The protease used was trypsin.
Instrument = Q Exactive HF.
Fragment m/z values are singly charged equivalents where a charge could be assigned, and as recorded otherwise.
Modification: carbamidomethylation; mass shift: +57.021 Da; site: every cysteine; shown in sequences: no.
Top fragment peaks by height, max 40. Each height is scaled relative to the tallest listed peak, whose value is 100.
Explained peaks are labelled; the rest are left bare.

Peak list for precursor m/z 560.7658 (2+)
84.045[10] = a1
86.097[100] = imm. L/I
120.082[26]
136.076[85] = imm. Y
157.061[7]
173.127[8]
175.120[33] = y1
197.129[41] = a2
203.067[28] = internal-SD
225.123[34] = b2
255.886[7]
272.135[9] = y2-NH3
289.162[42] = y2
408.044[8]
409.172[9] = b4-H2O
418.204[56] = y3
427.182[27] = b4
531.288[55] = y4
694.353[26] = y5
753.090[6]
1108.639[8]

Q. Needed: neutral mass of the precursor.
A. 1119.517 Da, calculated as (m/z − 1.00728) × 2.

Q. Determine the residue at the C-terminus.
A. Arginine, R.

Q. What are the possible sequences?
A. [Gln->pyro-Glu]-QLSDYLENR (0.99)

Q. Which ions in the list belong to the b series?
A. b2 and b4.

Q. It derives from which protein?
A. Nucleolar protein 58 (SMACR_08272, A0A8S8ZKM5), residues 273 to 281.

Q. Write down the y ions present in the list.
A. y1, y2, y3, y4 and y5.